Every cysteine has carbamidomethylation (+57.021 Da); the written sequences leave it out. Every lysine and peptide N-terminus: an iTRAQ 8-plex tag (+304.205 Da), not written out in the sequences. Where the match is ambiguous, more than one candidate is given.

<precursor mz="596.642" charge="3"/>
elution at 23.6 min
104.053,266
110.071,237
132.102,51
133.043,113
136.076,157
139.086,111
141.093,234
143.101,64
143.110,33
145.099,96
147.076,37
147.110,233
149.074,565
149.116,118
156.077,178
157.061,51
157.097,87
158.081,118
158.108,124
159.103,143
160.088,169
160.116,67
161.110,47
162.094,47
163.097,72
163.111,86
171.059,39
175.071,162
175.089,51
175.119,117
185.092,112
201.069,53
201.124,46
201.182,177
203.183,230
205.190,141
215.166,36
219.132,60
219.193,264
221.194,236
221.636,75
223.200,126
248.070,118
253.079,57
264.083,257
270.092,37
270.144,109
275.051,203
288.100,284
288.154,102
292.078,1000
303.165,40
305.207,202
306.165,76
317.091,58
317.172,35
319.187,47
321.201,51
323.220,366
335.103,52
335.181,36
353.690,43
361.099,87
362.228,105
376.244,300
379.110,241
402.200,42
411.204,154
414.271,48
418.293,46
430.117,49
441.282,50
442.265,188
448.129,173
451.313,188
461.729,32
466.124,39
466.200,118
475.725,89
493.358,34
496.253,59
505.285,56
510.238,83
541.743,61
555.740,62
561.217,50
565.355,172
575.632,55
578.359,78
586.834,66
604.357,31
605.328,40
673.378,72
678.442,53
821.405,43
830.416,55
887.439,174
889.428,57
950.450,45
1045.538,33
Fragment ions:
451.31  y1 +K
565.36  y2 +N
678.44  y3 +L
442.27  b1 +H
221.64  b1^2
605.33  b2 +Y
303.17  b2^2
353.69  b3^2 +T
821.41  b4 +D
411.20  b4^2
950.45  b5 +E
475.73  b5^2
555.74  b6^2 +C
402.20  b4-18^2
414.27  a1
110.07  imm(H)
133.04  imm(C(cam))
136.08  imm(Y)
305.21  tag ion
Match: HYTDECLNK
Confidence in the match: fairly high
PTMs: only the fixed ones
Theoretical neutral mass: 1786.9133 Da
Share of listed intensity explained: 17%
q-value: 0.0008
Protein: GH5 family protein GH5E (C7M84_015683, A0A423SQ44)
Position in protein: 310-318
Peptide ends: one end was not made by the enzyme

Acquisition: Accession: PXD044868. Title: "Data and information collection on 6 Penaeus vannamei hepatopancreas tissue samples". The analysed material came from Penaeus vannamei. Sample details: material: hepatopancreas; treatment: white spot syndrome virus infection; time: 12 h post infection. Proteolysis: trypsin. Mass spectrometer: Q Exactive HF.